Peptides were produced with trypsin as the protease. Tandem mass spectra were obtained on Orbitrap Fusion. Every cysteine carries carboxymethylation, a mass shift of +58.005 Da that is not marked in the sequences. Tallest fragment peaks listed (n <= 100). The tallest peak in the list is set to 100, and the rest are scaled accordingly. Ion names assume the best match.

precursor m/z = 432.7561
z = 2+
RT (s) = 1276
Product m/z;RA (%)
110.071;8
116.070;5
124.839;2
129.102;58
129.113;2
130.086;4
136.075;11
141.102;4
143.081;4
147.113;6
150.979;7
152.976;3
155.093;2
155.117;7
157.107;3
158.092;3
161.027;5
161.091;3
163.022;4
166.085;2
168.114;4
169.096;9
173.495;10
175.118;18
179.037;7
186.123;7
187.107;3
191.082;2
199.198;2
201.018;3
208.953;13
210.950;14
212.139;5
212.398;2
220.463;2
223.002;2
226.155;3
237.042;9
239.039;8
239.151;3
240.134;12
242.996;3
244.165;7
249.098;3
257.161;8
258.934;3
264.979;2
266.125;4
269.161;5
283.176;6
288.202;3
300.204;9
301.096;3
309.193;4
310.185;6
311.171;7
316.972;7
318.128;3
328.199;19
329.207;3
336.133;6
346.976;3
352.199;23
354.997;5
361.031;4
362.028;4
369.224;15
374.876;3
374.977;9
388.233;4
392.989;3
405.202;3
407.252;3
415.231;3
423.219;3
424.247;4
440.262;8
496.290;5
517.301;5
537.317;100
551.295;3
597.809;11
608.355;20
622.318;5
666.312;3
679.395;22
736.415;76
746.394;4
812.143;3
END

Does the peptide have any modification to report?
No.

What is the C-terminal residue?
R (arginine).

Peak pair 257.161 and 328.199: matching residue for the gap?
The gap comes to 71.038. The residue that fits is alanine (A), residue mass 71.037.

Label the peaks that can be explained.
m/z 175.12: y1+
m/z 369.22: y3+
m/z 440.26: y4+
m/z 537.32: y5+
m/z 269.16: y5++
m/z 608.36: y6+
m/z 679.40: y7+
m/z 736.42: y8+
m/z 186.12: b2+
m/z 257.16: b3+
m/z 328.20: b4+
m/z 496.29: b6+
m/z 157.11: y1-H2O+
m/z 158.09: y1-NH3+
m/z 352.20: y3-NH3+
m/z 168.11: b2-H2O+
m/z 169.10: b2-NH3+
m/z 239.15: b3-H2O+
m/z 240.13: b3-NH3+
m/z 310.19: b4-H2O+
m/z 311.17: b4-NH3+
m/z 300.20: a4+
m/z 424.25: precursor-NH3++
m/z 143.08: internal-AA
m/z 129.11: imm R

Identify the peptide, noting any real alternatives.
KGAAPAPPR
Assignment confidence: 0.99
Also possible: n/a

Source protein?
Treacle protein (TCOF1, Q13428), residues 449 to 457.

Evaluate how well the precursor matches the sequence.
Compared with the calculated m/z (432.7561), the error amounts to -0.1 ppm.

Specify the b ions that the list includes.
b2, b3, b4 and b6.

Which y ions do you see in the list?
y1, y3, y4, y5, y6, y7 and y8.